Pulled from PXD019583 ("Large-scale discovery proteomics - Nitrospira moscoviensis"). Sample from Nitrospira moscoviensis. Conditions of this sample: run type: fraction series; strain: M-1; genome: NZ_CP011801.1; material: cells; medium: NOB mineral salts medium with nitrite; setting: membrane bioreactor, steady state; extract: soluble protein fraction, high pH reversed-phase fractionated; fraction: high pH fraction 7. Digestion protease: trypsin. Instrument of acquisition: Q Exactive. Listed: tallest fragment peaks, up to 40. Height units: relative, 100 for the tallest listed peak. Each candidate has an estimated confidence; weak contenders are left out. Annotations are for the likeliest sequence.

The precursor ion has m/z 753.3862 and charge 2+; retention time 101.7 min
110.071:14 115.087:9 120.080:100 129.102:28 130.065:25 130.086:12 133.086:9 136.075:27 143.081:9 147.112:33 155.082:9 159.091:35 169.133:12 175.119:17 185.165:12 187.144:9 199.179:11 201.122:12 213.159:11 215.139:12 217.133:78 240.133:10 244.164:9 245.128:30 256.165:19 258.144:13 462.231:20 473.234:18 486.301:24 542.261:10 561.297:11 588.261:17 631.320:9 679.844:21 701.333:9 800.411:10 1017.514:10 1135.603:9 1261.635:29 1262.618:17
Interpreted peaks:
y1: 147.112
y3: 462.231
y4: 561.297
y8: 1017.514
y10: 1261.635
y10²⁺: 631.320
y11²⁺: 679.844
b2: 245.128
y1-H2O: 129.102
y1-NH3: 130.086
y2-H2O: 258.144
a2: 217.133
internal LV-CO: 185.165
internal LV: 213.159
internal PFLD: 473.234
internal PFLDD: 588.261
immonium F: 120.080
immonium W: 159.091
ID: FPPFLDDLVWEK
Estimated probability: 0.99
Mods: none
Molecular formula: C75H104N14O19
Precursor error: -1.6 ppm
Explained intensity: 63%
Bonds covered: 6 of 11
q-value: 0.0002
Protein: Uncharacterized protein (NITMOv2_4428, A0A0K2GIL4)
Protein positions: 233-244
Taxon: Nitrospira moscoviensis
Residues the ladder does not order: P3-F4, L5-L8, W10-E11